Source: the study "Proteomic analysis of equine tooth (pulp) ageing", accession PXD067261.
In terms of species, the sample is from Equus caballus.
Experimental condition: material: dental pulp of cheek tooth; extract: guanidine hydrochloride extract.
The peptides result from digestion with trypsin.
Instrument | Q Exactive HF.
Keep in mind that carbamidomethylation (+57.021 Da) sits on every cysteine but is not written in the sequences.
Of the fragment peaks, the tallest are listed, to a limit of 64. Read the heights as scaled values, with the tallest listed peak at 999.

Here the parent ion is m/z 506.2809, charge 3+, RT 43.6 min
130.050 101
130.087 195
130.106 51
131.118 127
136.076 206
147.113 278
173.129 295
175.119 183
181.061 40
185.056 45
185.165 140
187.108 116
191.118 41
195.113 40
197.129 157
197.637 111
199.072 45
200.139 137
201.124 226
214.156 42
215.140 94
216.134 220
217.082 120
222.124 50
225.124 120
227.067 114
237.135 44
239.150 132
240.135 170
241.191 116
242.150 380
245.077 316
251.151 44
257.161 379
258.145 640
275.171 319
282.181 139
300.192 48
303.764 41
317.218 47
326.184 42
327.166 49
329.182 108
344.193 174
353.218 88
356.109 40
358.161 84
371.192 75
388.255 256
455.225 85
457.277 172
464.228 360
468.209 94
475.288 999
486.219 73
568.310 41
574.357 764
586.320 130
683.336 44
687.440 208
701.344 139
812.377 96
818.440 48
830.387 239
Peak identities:
- y1-NH3, 130.087
- y1, 147.113
- int SL-CO, 173.129
- int VS, 187.108
- int SL, 201.124
- int QL-CO, 214.156
- b2, 216.134
- int ED-CO, 217.082
- int ED-H2O, 227.067
- int QL, 242.150
- int ED, 245.077
- y2-H2O, 257.161
- y2-NH3, 258.145
- y2, 275.171
- int LVS-H2O, 282.181
- int LVS, 300.192
- b3-H2O, 326.184
- b3-NH3, 327.166
- int SLQ, 329.182
- b3, 344.193
- int LED, 358.161
- int QLE, 371.192
- y3, 388.255
- b4, 457.277
- y4, 475.288
- int QLED, 486.219
- b5-H2O, 568.310
- y5, 574.357
- b5, 586.320
- b6-H2O, 683.336
- y6, 687.440
- b6, 701.344
- b7-H2O, 812.377
- b7, 830.387
Peptide candidates:
1. SKQLEDELVSLQK	very high, 99%
Elemental formula: C65H113N17O24; Error: +4.2 ppm; Explained intensity: 72%; Bonds covered: 11 of 12; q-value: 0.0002; Observed mass: 1515.821 Da; Order not shown by the fragments: S1-K2